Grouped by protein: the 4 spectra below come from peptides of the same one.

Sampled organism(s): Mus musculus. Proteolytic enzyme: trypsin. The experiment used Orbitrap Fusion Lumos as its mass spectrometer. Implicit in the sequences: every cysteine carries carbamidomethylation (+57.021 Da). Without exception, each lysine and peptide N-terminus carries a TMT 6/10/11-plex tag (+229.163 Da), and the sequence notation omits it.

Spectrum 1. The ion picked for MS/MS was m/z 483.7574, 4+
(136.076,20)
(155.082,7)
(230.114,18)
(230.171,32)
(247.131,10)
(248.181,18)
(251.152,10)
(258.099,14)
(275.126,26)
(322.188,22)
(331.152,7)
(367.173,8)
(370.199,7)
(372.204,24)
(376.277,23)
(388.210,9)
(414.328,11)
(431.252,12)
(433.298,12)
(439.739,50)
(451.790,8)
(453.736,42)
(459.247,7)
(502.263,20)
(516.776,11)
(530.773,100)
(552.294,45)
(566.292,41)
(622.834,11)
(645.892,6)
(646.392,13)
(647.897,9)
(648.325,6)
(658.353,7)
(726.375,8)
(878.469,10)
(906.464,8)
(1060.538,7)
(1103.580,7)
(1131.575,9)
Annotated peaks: [(230.11, "y2 +PN"), (367.17, "y3 +H"), (251.15, "b2++ +RD"), (372.20, "b4++ +QN"), (906.46, "b5 +Y"), (453.74, "b5++"), (502.26, "b6++ +P"), (1060.54, "b7 +G"), (530.77, "b7++"), (1131.58, "b8 +A"), (566.29, "b8++"), (622.83, "b9++ +I"), (658.35, "b10++ +A"), (726.38, "b4-NH3"), (878.47, "a5"), (1103.58, "a8"), (155.08, "int. PG"), (247.13, "int. HH-CO"), (275.13, "int. HH"), (322.19, "int. AIH"), (388.21, "int. IHH"), (459.25, "int. AIHH"), (136.08, "imm Y"), (230.17, "cleaved tag")]
Putative IDs:
1. RDQNYPGAIAIHHPN: confident, 99%

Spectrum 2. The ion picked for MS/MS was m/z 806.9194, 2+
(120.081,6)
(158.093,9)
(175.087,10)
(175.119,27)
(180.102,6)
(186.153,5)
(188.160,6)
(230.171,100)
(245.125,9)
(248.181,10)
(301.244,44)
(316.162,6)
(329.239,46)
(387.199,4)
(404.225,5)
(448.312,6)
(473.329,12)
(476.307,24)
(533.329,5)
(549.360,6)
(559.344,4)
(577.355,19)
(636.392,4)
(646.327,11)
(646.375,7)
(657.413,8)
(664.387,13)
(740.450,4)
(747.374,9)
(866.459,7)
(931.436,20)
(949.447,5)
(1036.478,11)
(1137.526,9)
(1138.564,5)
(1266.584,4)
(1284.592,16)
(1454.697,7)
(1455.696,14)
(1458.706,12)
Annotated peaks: [(175.12, "y1 +R"), (404.23, "y4 +AAS"), (646.33, "y8"), (747.37, "y9 +T"), (949.45, "y10 +W[Oxidation]"), (1036.48, "y11 +S"), (1137.53, "y12 +T"), (1284.59, "y13 +F"), (329.24, "b1 +V"), (476.31, "b2 +F"), (577.36, "b3 +T"), (664.39, "b4 +S"), (866.46, "b5 +W[Oxidation]"), (1138.56, "b9"), (158.09, "y1-NH3"), (245.13, "y2-NH3"), (316.16, "y3-NH3"), (387.20, "y4-NH3"), (931.44, "y10-H2O"), (1266.58, "y13-H2O"), (559.34, "b3-H2O"), (646.38, "b4-H2O"), (301.24, "a1"), (448.31, "a2"), (549.36, "a3"), (636.39, "a4"), (120.08, "imm F"), (230.17, "cleaved tag")]
Putative IDs:
1. VFTSW[Oxidation]TGGGAAASR: fairly confident, 90%

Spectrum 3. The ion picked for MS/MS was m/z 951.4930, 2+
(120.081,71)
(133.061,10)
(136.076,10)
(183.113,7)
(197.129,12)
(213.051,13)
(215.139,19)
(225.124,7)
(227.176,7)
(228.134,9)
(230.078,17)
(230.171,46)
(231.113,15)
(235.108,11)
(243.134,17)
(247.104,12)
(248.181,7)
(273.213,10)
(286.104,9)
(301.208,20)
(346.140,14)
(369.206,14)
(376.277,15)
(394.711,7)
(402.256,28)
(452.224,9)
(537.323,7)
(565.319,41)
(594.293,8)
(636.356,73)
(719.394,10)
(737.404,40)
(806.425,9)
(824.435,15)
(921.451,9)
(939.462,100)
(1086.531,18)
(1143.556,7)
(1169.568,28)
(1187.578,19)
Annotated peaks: [(133.06, "y1 +N"), (247.10, "y2 +N"), (301.21, "b1 +A"), (402.26, "b2 +T"), (565.32, "b3 +Y"), (636.36, "b4 +A"), (737.40, "b5 +T"), (824.44, "b6 +S"), (939.46, "b7 +D"), (1086.53, "b8 +F"), (1187.58, "b9 +T"), (230.08, "y2-NH3"), (719.39, "b5-H2O"), (806.43, "b6-H2O"), (921.45, "b7-H2O"), (1169.57, "b9-H2O"), (273.21, "a1"), (537.32, "a3"), (197.13, "int. TL-H2O"), (215.14, "int. TL"), (225.12, "int. LE-H2O"), (227.18, "int. LL"), (228.13, "int. LN"), (235.11, "int. YA"), (243.13, "int. LE"), (120.08, "imm F"), (136.08, "imm Y"), (230.17, "cleaved tag")]
Putative IDs:
1. ATYATSDFTLLELNN: confident, 99%

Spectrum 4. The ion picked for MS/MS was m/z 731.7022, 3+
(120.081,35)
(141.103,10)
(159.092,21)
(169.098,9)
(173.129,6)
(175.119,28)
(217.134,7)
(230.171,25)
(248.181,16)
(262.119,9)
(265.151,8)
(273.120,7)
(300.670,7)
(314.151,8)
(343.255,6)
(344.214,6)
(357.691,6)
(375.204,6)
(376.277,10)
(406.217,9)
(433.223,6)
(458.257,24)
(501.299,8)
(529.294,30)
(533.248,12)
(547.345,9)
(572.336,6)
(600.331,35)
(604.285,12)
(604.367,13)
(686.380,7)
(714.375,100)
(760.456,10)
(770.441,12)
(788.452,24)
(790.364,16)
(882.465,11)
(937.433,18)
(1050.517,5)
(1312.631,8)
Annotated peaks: [(175.12, "y1 +R"), (533.25, "y4 +GWD"), (604.29, "y5 +A"), (790.36, "y6 +W"), (937.43, "y7 +F"), (1050.52, "y8 +L"), (344.21, "b1 +N"), (458.26, "b2 +N"), (529.29, "b3 +A"), (600.33, "b4 +A"), (714.38, "b5 +N"), (882.47, "b7 +PA"), (273.12, "y2-NH3"), (501.30, "a3"), (572.34, "a4"), (686.38, "a5"), (141.10, "int. PA-CO"), (169.10, "int. PA"), (262.12, "int. FN"), (375.20, "int. FNL"), (120.08, "imm F"), (159.09, "imm W"), (230.17, "cleaved tag")]
Putative IDs:
1. NNAANPAFNLFWAGWDR: confident, 99%

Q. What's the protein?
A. Protease 1 (P15636, Achromobacter lyticus).

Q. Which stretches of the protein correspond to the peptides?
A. ATYATSDFTLLELNN (312-326), NNAANPAFNLFWAGWDR (325-341), RDQNYPGAIAIHHPN (342-356), VFTSWTGGGAAASR (435-448).

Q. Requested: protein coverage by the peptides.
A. Covered: 59 of 653 residues = 9%.